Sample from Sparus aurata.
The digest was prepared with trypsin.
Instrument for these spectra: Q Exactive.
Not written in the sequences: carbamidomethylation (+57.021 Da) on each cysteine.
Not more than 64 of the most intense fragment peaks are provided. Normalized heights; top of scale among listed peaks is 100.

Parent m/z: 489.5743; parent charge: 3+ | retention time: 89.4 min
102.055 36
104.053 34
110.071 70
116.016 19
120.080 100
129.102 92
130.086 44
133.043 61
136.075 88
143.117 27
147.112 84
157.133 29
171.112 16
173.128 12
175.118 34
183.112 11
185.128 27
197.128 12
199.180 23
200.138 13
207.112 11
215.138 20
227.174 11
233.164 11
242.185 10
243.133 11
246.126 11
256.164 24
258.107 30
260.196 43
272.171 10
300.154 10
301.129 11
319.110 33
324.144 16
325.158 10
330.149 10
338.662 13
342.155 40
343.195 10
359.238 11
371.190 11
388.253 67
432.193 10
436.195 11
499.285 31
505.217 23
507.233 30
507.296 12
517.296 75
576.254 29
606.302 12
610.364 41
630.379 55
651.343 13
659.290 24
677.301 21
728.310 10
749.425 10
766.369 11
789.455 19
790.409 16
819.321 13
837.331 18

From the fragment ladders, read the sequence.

The precursor has m/z 489.5743 and charge 3+, which gives a neutral mass of 1465.701 Da.

y series read C-terminus first; origin at water plus a proton (19.018):
y1 147.112: +128.094 = K
y2 260.196: +113.084 = L/I
y? 388.253: +128.057 = a gap (could be Q, or A + G, in either order)
y? 517.296: +129.043 = E
y? 630.379: +113.083 = L/I
y? 790.409: +160.030 = C(+57.02)
Last y -> MH+ (whole peptide): 676.30 = a stretch that the mass alone does not identify

Series: b; read from: N-terminus; start: a proton (1.007):
b? 342.155: +341.148 = a stretch that the mass alone does not identify
b? 505.217: +163.062 = Y
b? 576.254: +71.037 = A
b? 677.301: +101.047 = T
b? 837.331: +160.030 = C(+57.02)

The steps fix [341.148 Da]YATCLE[128.057 Da]LK, where a mass stands for residues that they leave open. Mass does not tell L from I, so L stands for either.

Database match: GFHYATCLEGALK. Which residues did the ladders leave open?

- GFH: calculated 341.149, observed 341.148
- GA: calculated 128.059, observed 128.057
Calculated mass 1465.702 Da; observed 1465.701 Da.

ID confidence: near certain
Labelled peaks:
147.11: y1+
260.20: y2+
388.25: y4+
517.30: y5+
630.38: y6+
790.41: y7+
342.16: b3+
505.22: b4+
576.25: b5+
677.30: b6+
837.33: b7+
129.10: y1-H2O+
130.09: y1-NH3+
242.19: y2-H2O+
499.29: y5-H2O+
324.14: b3-H2O+
659.29: b6-H2O+
330.15: b6-H2O++
819.32: b7-H2O+
157.13: int(AL-CO)
185.13: int(AL)
215.14: int(LE-CO)
243.13: int(LE)
258.11: int(EGA)
300.15: int(LEG)
301.13: int(HY)
371.19: int(LEGA)
102.06: E immonium
110.07: H immonium
120.08: F immonium
133.04: C(cam) immonium
136.08: Y immonium